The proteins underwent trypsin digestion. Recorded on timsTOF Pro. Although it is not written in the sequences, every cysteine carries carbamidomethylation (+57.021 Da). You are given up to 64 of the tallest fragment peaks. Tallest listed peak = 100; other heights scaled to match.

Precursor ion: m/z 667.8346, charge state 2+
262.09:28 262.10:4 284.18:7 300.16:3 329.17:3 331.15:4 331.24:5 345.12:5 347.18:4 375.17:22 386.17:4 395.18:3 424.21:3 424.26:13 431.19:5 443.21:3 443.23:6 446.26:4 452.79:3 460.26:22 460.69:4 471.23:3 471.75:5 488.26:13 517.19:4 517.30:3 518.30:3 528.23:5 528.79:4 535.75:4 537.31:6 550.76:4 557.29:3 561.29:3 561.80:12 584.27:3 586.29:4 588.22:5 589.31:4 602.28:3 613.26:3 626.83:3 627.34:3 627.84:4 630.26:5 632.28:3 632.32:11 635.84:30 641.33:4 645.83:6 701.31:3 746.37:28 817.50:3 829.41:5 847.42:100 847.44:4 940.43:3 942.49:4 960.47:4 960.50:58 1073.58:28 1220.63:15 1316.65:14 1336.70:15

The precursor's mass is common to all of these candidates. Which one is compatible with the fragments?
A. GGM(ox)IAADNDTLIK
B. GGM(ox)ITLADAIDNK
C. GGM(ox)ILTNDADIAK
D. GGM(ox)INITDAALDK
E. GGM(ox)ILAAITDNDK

Answer: C

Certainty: 99%
Peak assignments: 331.24 is y3+ +IAK, 446.26 is y4+ +D, 517.30 is y5+ +A, 632.32 is y6+ +D, 746.37 is y7+ +N, 847.42 is y8+ +T, 424.21 is y8++, 960.50 is y9+ +L, 1073.58 is y10+ +I, 1220.63 is y11+ +M(ox), 262.09 is b3+ +GGM(ox), 375.17 is b4+ +I, 488.26 is b5+ +L, 589.31 is b6+ +T, 829.41 is y8-H2O+, 942.49 is y9-H2O+, 471.75 is y9-H2O++, 528.79 is y10-NH3++, 424.26 is b5-CH4SO+, 347.18 is a4+, 460.26 is a5+, 635.84 is precursor-CH4SO++, 300.16 is internal-ADI